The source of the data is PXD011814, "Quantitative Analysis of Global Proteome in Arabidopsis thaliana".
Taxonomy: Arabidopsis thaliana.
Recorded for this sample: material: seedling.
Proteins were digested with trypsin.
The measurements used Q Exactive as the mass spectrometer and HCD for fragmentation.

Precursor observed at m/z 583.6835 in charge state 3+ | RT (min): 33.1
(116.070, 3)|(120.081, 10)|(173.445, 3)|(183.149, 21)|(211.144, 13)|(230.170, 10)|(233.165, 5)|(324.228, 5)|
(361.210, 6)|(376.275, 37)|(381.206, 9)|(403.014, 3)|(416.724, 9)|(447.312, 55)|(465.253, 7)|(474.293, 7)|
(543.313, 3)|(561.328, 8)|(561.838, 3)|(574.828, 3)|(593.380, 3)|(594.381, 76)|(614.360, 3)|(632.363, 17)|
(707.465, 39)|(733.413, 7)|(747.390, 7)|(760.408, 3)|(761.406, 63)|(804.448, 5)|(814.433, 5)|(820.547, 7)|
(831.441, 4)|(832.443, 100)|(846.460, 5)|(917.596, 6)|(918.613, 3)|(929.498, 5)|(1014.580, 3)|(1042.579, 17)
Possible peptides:
* (+229.16)-MISAEAPILFAK(+229.16) (0.99)
PTMs: a TMT 6/10/11-plex tag on the N-terminus and a TMT 6/10/11-plex tag on K12 | Molecular formula: C76[13C]8H139N15[15N]2O20S | Calculated mass: 1748.0312 Da | Error: -1.4 ppm | Measured neutral mass: 1748.029 Da
Annotation:
(116.070, 3) (unknown)|(120.081, 10) (F immonium)|(173.445, 3) (unknown)|(183.149, 21) (int. PI-CO)|(211.144, 13) (int. PI)|(230.170, 10) (whole tag)|(233.165, 5) (unknown)|(324.228, 5) (int. PIL)|
(361.210, 6) (b1+)|(376.275, 37) (y1+)|(381.206, 9) (unknown)|(403.014, 3) (unknown)|(416.724, 9) (unknown)|(447.312, 55) (y2+)|(465.253, 7) (unknown)|(474.293, 7) (b2+)|
(543.313, 3) (b3-H2O+)|(561.328, 8) (b3+)|(561.838, 3) (unknown)|(574.828, 3) (unknown)|(593.380, 3) (unknown)|(594.381, 76) (y3+)|(614.360, 3) (unknown)|(632.363, 17) (b4+)|
(707.465, 39) (y4+)|(733.413, 7) (a5+)|(747.390, 7) (unknown)|(760.408, 3) (unknown)|(761.406, 63) (b5+)|(804.448, 5) (a6+)|(814.433, 5) (b6-H2O+)|(820.547, 7) (y5+)|
(831.441, 4) (unknown)|(832.443, 100) (b6+)|(846.460, 5) (unknown)|(917.596, 6) (y6+)|(918.613, 3) (unknown)|(929.498, 5) (b7+)|(1014.580, 3) (a8+)|(1042.579, 17) (b8+)